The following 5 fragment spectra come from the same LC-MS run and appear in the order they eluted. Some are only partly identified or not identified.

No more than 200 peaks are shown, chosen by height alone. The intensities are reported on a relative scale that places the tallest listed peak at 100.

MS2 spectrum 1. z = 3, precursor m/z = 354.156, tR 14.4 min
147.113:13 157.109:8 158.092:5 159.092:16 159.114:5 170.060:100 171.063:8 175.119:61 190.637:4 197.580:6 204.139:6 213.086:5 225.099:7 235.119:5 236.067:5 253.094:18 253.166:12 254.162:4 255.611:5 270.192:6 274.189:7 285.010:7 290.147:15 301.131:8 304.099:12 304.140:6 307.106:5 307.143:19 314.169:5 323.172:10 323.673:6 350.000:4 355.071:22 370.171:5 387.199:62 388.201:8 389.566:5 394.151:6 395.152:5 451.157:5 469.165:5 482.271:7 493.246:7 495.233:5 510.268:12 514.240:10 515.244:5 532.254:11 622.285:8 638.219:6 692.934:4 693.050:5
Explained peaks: none made
Best match: not identified
Neutral mass: 1059.446 Da

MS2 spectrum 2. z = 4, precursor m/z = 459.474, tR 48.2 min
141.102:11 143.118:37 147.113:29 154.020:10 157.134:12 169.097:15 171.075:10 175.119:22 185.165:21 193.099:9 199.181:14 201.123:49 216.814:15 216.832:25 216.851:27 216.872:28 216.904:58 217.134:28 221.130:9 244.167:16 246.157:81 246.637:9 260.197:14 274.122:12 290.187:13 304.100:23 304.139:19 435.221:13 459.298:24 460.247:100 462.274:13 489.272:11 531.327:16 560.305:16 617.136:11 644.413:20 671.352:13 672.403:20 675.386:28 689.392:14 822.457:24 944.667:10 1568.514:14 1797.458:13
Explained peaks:
* 147.11 = y1
* 260.20 = y2
* 435.22 = b7++
* 489.27 = y4
* 560.31 = y5
Best match: RVDFHDVQDYADNIK (0.80)
Neutral mass: 1833.867 Da

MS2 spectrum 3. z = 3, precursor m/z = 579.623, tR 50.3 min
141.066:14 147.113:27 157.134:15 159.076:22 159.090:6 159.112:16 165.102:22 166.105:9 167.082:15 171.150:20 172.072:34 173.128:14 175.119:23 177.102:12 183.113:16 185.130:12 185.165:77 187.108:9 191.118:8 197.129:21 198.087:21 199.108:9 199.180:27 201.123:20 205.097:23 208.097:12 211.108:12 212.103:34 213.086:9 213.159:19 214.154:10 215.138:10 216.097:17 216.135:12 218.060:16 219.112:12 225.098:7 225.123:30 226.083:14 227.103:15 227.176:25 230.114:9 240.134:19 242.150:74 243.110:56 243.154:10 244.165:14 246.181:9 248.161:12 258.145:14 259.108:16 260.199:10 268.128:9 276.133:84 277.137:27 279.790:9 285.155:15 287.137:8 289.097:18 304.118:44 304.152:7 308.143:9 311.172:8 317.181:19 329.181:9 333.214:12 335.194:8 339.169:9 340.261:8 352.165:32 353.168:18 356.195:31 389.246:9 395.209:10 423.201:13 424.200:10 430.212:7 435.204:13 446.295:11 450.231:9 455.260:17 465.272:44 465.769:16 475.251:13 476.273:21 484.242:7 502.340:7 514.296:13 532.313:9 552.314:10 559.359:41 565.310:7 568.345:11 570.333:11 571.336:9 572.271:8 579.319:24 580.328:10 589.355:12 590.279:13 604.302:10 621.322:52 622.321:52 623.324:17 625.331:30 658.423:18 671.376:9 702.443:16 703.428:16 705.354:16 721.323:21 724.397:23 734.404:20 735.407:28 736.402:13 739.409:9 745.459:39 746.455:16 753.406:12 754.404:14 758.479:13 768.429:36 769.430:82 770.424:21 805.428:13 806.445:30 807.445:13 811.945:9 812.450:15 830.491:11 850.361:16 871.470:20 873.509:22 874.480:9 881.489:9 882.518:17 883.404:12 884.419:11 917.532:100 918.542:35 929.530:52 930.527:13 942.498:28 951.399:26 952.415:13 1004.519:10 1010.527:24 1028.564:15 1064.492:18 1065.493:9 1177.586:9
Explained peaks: none made
Best match: none found
Neutral mass: 1735.847 Da

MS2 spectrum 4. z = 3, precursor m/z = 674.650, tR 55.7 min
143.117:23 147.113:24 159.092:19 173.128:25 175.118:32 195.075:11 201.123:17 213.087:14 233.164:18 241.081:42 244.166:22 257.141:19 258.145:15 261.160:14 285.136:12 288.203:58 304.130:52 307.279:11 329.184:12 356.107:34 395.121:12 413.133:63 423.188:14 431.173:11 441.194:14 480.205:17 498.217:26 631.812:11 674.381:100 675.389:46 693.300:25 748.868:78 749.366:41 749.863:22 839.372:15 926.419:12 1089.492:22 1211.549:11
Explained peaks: none made
Best match: unknown
Neutral mass: 2020.928 Da

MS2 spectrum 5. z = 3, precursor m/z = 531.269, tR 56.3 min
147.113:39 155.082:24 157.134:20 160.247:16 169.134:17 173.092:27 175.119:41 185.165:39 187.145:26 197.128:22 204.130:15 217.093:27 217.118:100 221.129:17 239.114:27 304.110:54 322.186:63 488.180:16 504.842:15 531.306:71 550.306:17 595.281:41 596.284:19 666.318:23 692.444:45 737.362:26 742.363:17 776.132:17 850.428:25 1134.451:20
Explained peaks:
* 175.12 = y1
* 322.19 = y2
* 595.28 = y5
* 596.28 = y5 M+1
* 666.32 = y6
* 737.36 = y7
Best match: GTFEHAVLAAGTDFR (0.90)
Taxon: Bos taurus; Neutral mass: 1590.785 Da

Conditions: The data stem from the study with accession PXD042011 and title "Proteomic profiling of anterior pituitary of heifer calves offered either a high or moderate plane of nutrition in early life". The sample was taken from Bos taurus. Conditions of this sample: material: anterior pituitary; time: 21 weeks of age. Proteins were proteolysed with trypsin. Mass spectrometer Q Exactive HF, fragmentation HCD.